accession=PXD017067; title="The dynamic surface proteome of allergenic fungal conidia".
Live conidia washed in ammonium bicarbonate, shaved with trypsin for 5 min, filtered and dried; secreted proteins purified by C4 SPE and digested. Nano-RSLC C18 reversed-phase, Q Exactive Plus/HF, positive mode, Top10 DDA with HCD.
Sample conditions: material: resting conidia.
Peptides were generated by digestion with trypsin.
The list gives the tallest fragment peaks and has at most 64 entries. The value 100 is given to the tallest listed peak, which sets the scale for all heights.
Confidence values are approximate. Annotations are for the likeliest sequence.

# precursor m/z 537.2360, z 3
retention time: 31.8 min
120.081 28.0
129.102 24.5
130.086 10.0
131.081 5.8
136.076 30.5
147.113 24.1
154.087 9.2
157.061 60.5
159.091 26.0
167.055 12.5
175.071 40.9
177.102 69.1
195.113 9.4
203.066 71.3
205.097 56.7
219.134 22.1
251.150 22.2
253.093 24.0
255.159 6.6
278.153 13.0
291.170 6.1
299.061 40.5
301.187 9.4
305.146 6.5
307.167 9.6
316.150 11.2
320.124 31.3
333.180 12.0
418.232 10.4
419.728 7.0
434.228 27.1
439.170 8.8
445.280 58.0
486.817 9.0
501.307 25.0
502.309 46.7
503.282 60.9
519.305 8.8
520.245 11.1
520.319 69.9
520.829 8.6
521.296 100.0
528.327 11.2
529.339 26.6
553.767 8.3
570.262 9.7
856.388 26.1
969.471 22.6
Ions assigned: y1 = 147.113, y2 = 278.153, y4 = 570.262, y7 = 856.388, y8 = 969.471, y9²⁺ = 553.767, b2 = 203.066, y1-H2O = 129.102, y1-NH3 = 130.086, a2 = 175.071, int(WDH) = 439.170, Imm-Y = 136.076, Imm-W = 159.091
Interpretation: SDWDHLTGQEYMK, very high, 99%
Chemical formula: C70H100N18O24S
Theoretical neutral mass: 1608.6879 Da
Residues the ladder does not order: S1-D2, W3-D4, T7-Q9, E10-Y11